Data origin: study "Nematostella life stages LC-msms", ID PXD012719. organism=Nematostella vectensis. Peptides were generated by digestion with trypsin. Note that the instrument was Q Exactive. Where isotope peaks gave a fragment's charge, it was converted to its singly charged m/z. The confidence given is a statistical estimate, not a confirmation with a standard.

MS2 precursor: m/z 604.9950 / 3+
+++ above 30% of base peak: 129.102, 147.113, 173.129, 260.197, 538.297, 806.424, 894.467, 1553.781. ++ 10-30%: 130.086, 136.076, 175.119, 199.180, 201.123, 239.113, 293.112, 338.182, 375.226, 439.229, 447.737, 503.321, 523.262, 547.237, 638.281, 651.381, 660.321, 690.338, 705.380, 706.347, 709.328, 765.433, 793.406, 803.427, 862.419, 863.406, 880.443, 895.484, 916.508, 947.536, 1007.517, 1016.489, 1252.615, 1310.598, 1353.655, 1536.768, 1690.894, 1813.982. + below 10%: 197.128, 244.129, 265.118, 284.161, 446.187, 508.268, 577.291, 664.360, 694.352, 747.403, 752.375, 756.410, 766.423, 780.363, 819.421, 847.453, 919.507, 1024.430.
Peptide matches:
- SLTHVLNELTSDKDLK (0.99)
Modified residues: none | Elemental formula: C78H133N21O28 | Mass error: +0.2 ppm | Backbone bonds with an ion: 13 of 15 | Protein match: All-trans-retinol 13,14-reductase (NEMVEDRAFT_v1g183264, A7RY06) | Location: 259-274 | Residues whose order the peaks leave open: S1-L2, S11-D12
Ion assignments: 147.113 y1; 260.197 y2; 375.226 y3; 503.321 y4; 705.380 y6; 806.424 y7; 919.507 y8; 756.410 y13^2; 201.123 b2; 439.229 b4; 538.297 b5; 651.381 b6; 765.433 b7; 894.467 b8; 447.737 b8^2; 1553.781 b14; 129.102 y1-H2O; 130.086 y1-NH3; 284.161 b3-H2O; 1536.768 b14-NH3; 173.129 a2; 239.113 TH internal; 244.129 DK internal; 338.182 THV internal; 446.187 SDKD internal